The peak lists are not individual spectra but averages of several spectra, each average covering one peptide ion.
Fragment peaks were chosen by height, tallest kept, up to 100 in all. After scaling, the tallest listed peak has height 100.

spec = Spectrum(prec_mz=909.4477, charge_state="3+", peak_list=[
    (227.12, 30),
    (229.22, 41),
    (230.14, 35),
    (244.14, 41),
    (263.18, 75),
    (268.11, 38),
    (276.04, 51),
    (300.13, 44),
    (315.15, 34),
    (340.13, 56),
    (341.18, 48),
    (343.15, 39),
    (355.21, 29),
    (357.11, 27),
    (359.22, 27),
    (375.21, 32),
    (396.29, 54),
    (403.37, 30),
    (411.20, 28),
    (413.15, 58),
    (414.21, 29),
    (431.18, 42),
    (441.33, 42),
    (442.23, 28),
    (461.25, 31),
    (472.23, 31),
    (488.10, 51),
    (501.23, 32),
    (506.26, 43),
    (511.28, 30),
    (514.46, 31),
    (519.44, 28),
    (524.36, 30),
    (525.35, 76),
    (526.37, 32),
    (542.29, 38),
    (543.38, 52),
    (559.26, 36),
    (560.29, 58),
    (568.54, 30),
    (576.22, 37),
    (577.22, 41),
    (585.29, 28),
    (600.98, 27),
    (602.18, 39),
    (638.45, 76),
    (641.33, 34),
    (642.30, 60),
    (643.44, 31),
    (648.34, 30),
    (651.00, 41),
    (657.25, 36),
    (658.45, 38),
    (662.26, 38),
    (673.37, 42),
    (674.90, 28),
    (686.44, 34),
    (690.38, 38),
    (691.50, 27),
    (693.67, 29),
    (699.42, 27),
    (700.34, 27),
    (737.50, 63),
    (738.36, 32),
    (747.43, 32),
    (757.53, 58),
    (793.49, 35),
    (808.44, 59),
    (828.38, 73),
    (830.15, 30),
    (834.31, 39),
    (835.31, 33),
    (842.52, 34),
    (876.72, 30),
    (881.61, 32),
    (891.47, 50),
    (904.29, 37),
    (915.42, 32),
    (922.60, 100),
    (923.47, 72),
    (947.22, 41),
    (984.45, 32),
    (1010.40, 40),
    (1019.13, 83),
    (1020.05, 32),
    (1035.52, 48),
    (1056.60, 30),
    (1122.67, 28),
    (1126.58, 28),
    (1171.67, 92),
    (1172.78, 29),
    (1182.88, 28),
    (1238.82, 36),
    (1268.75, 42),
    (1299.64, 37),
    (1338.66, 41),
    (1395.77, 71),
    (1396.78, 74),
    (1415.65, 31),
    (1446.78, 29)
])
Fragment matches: 922.60 (y9) | 1019.13 (y20^2) | 638.45 (y6) | 1396.78 (y14 13C) | 923.47 (y9 13C) | 1395.77 (y14) | 737.50 (y7) | 808.44 (y8) | 1035.52 (y10) | 506.26 (b4) | 1338.66 (y13) | 577.22 (b5) | 244.14 (b2) | 690.38 (b6) | 1299.64 (y25^2) | 738.36 (y7 13C) | 227.12 (b2-17) | 519.44 (y5) | 1122.67 (y11) | 359.22 (b3)
Proposed peptide: ENN[+0.9840]FALPAVN[+0.9840]C[+57.0215]VGTDSINAVL[+6.0201]ETAAK
Probability: 0.70
Lower-ranked matches: EN[+0.9840]NFALPAVN[+0.9840]C[+57.0215]VGTDSINAVL[+6.0201]ETAAK 0.20; ENN[+0.9840]FALPAVNC[+57.0215]VGTDSIN[+0.9840]AVL[+6.0201]ETAAK 0.10
The site of the modification is ambiguous.
Source protein: Fructose-bisphosphate aldolase class 2 (fbaA, P0AB71)
Protein positions: 27-52

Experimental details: Species: Escherichia coli. Ion dissociation was performed by HCD. Fragment m/z values are accurate only to about 0.5.